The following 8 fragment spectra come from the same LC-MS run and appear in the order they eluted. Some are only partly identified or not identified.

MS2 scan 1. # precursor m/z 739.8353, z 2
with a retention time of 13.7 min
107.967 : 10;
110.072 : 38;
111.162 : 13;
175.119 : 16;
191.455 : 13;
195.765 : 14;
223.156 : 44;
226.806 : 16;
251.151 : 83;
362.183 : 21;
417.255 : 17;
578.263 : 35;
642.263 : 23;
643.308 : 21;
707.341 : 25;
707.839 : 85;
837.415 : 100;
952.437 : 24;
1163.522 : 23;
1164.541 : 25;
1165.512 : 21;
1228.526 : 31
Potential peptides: {"HLEM(ox)N(deam)PHFGSHR": "more likely than not, 70%"}
Interpreted peaks: 110.072: H immonium, 175.119: y1, 223.156: a2, 251.151: b2, 362.183: b3-H2O, 642.263: b5, 707.839: p-CH4SO^2+, 837.415: y7, 952.437: y8, 1228.526: y10

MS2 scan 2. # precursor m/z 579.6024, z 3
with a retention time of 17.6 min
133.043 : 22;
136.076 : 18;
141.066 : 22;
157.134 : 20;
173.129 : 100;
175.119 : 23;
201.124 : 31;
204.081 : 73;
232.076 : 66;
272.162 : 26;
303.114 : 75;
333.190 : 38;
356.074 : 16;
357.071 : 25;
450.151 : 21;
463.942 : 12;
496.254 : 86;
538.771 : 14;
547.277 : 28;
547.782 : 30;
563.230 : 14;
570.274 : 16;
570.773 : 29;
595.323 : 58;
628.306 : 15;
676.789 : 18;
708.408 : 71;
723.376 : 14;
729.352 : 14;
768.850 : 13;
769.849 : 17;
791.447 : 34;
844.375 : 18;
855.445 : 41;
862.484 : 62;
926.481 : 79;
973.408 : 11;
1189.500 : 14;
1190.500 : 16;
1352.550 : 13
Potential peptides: {"TVAIYSEQ(deam)DTGQMHR": "almost certain, 99%"}
Explained intensity: 25% | Species: Homo sapiens | Order taken from the database: T1-V2, S6-E7, G11-H14
Interpreted peaks: 136.076: Y immonium, 173.129: a2, 175.119: y1, 201.124: b2, 272.162: b3, 628.306: y5, 676.789: y11^2+, 729.352: y6, 768.850: y13^2+, 844.375: y7, 973.408: y8, 1189.500: y10, 1190.500: y10 isotope, 1352.550: y11

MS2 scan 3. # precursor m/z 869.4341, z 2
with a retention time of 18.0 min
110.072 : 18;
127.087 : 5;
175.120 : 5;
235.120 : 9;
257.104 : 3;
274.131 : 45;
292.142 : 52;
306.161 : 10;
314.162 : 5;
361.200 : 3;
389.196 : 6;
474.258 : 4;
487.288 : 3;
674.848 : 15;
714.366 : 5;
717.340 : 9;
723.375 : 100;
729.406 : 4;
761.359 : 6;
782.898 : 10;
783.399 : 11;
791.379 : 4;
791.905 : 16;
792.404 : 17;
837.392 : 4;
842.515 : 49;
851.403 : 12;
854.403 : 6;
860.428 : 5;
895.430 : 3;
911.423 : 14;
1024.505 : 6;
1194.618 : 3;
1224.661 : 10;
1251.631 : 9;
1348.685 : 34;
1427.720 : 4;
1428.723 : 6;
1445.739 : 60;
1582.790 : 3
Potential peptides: {"GPHPPGGLLGHGPQEMR picked at isotope +1": "almost certain, 99%"}
Explained intensity: 82% | Species: Homo sapiens | Order taken from the database: G1-P2, G7-L8, G12-E15
Interpreted peaks: 110.072: H immonium, 127.087: a2, 175.120: y1, 235.120: internal-PH, 274.131: b3-H2O, 292.142: b3, 306.161: y2, 361.200: a4, 389.196: b4, 674.848: y13^2+, 714.366: y14-H2O^2+, 717.340: y6, 723.375: y14^2+, 782.898: y15-H2O^2+, 783.399: y15-H2O^2+ isotope, 791.905: y15^2+, 792.404: y15^2+ isotope, 854.403: y7, 860.428: p-NH3^2+, 911.423: y8, 1024.505: y9, 1194.618: y11, 1251.631: y12, 1348.685: y13, 1427.720: y14-H2O, 1428.723: y14-NH3, 1445.739: y14, 1582.790: y15

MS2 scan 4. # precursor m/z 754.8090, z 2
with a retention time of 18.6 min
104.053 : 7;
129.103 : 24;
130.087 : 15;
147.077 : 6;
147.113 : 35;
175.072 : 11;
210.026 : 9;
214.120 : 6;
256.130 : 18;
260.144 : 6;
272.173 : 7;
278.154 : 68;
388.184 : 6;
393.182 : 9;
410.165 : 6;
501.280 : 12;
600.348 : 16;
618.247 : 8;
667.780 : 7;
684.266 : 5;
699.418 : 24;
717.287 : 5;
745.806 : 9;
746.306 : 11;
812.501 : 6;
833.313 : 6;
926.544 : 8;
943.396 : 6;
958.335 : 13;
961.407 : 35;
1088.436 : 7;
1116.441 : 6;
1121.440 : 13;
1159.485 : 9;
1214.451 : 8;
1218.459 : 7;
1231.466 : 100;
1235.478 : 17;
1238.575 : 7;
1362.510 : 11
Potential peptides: unknown

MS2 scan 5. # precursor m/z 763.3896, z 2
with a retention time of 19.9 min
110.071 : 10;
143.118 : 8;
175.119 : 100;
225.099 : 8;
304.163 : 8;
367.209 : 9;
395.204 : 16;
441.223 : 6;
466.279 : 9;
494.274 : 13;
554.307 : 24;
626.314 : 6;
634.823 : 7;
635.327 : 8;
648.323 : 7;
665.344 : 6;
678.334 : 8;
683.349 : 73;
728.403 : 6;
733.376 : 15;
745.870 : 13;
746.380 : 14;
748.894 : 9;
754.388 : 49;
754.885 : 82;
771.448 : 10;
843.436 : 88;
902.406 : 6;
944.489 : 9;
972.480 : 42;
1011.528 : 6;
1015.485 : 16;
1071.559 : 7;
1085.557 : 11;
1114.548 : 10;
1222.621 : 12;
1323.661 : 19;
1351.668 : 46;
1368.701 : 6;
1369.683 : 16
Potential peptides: {"GISHVIVDEIHER plus a sodium ion in place of a proton (+21.982 Da), site not determined": "highly likely, 90%"}
Species: Homo sapiens
Interpreted peaks: 110.071: H immonium, 143.118: a2, 175.119: y1, 225.099: internal-SH, 304.163: y2, 367.209: a4, 395.204: b4, 441.223: y3, 466.279: a5, 494.274: b5, 554.307: y4, 626.314: y10-NH3^2+, 634.823: y10^2+, 635.327: y10^2+ isotope, 665.344: y5-H2O, 678.334: y11^2+, 683.349: y5, 754.388: p-H2O^2+, 754.885: p-NH3^2+, 843.436: b8, 902.406: y7-NH3, 944.489: a9, 972.480: b9, 1015.485: y8-NH3, 1085.557: b10, 1114.548: y9-NH3, 1222.621: b11, 1351.668: b12

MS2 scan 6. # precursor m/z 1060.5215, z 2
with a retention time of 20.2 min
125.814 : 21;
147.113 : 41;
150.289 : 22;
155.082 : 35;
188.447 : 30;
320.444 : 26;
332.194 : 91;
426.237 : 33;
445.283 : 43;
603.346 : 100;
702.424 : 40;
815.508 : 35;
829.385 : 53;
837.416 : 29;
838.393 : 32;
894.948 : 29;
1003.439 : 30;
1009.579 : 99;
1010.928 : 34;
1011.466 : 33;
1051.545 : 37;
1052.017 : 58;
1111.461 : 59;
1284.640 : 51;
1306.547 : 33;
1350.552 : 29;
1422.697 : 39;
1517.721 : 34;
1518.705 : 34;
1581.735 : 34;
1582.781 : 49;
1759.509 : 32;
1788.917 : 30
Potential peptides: {"GPVTALC(cam)HC(cam)N(deam)GHLVSAIGQK": "almost certain, 99%"}
Explained intensity: 61% | Species: Homo sapiens | Order taken from the database: G1-P2, V3-A5, C7-H8, C9-N10, G11-H12, S15-A16, G18-Q19
Interpreted peaks: 147.113: y1, 155.082: b2, 332.194: y3, 426.237: b5, 445.283: y4, 603.346: y6, 702.424: y7, 815.508: y8, 829.385: b16-H2O^2+, 838.393: b16^2+, 1009.579: y10, 1052.017: p-NH3^2+, 1111.461: b10, 1284.640: y12, 1517.721: b14, 1581.735: y14

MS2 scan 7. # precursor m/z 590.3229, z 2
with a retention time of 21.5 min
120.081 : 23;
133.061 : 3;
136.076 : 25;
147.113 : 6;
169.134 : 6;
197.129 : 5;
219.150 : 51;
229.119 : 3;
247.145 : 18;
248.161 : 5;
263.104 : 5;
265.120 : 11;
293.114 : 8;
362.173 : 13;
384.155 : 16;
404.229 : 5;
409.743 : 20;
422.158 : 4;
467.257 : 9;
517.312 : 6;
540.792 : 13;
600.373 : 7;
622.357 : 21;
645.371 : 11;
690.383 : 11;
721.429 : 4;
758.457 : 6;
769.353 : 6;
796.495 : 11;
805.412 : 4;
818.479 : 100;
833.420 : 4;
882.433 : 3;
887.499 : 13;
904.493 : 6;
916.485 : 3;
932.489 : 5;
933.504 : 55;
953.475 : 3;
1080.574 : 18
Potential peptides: unassigned

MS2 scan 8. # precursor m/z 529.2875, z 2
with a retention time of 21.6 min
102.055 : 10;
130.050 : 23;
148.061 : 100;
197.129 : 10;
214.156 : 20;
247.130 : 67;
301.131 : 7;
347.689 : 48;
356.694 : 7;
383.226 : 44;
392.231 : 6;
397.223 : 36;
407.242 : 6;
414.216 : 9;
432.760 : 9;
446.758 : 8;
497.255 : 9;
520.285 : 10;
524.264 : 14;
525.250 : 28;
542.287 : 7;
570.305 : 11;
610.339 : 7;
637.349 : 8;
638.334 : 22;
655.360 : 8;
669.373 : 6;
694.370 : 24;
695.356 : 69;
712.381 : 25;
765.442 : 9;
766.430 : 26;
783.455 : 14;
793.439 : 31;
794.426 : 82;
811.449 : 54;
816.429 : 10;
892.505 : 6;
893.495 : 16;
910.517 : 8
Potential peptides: {"QLYHLGVVE": "almost certain, 99%"}
Explained intensity: 84% | Species: Homo sapiens | Order taken from the database: Q1-L2, Y3-L5
Interpreted peaks: 102.055: E immonium, 130.050: y1-H2O, 148.061: y1, 214.156: a2, 247.130: y2, 301.131: internal-YH, 347.689: b6-H2O^2+, 356.694: b6^2+, 397.223: b7-H2O^2+, 407.242: internal-HLGV, 414.216: internal-LYH, 446.758: b8-H2O^2+, 520.285: p-H2O^2+, 524.264: b4-H2O, 525.250: b4-NH3, 637.349: b5-H2O, 638.334: b5-NH3, 655.360: b5, 694.370: b6-H2O, 695.356: b6-NH3, 712.381: b6, 783.455: a7, 793.439: b7-H2O, 794.426: b7-NH3, 811.449: b7, 816.429: y7, 892.505: b8-H2O, 893.495: b8-NH3, 910.517: b8

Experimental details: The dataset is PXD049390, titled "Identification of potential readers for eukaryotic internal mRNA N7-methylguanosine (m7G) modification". Sample origin: Homo sapiens. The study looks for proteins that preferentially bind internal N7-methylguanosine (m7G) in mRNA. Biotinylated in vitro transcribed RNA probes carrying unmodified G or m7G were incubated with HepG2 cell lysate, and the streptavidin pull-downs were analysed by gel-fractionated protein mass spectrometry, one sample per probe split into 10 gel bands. Sample details: strain: HepG2; material: cell lysate; extract: biotinylated RNA probe streptavidin pull-down; fraction: gel band 02. Digestion protease: trypsin. The mass spectrometer was Orbitrap Fusion Lumos.